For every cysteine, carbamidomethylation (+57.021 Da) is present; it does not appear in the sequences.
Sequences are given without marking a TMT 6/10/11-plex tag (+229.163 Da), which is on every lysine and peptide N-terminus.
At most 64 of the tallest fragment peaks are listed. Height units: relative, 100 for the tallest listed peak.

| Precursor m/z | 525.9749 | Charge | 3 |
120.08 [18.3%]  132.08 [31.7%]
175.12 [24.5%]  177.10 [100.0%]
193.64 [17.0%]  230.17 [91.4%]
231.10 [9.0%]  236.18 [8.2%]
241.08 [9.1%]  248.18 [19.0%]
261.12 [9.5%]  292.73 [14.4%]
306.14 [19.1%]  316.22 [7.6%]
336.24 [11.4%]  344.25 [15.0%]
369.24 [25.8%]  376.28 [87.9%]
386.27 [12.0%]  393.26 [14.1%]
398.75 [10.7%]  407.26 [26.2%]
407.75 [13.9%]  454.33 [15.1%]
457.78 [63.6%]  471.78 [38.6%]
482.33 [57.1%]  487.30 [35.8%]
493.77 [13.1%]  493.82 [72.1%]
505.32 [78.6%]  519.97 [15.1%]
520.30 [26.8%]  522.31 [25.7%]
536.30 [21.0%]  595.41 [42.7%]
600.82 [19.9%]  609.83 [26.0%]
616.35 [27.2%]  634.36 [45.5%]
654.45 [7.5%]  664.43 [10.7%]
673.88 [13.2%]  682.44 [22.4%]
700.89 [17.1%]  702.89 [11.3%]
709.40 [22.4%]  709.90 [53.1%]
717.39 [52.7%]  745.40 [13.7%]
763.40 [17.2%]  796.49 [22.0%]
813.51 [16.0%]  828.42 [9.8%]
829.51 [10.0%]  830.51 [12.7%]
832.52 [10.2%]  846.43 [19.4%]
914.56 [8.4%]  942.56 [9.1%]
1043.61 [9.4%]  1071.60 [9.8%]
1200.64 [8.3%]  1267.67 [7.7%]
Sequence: RLLSNEEEK - 99%
Calculated monoisotopic mass: 1574.9034 Da
Mass error: -0.3 ppm
Matched intensity: 49%
Bond coverage: 5 of 8
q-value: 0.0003
From protein: Cyclin-G-associated kinase (GAK, O14976)
Taxon: Homo sapiens
Neutral mass: 1574.903 Da
Order not fixed by the main ion series: L2-N5
Identified fragments: 230.17 is tag ion; 376.28 is y1; 505.32 is y2; 482.33 is b2-NH3; 634.36 is y3; 595.41 is b3-NH3; 471.78 is b6²⁺; 487.30 is y2-H2O; 616.35 is y3-H2O; 520.30 is precursor-NH3³⁺; 407.26 is b5²⁺; 682.44 is b4-NH3; 796.49 is b5-NH3; 536.30 is b7²⁺; 600.82 is b8²⁺; 763.40 is y4; 193.64 is b1²⁺; 813.51 is b5; 519.97 is precursor-H2O³⁺; 745.40 is y4-H2O; 386.27 is b1; 398.75 is b5-NH3²⁺; 1071.60 is b7; 1043.61 is a7; 942.56 is b6; 914.56 is a6; 1200.64 is b8

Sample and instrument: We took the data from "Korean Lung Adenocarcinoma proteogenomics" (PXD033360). Material from Homo sapiens was analysed. The sample: material: lung tissue; clinical group: never-smoker lung adenocarcinoma without EGFR or ALK alteration; extract: tryptic peptides, high-pH reversed-phase fraction, global proteome; fraction: 18. Peptides were generated by digestion with trypsin. Acquisition details: instrument Q Exactive, fragmentation HCD.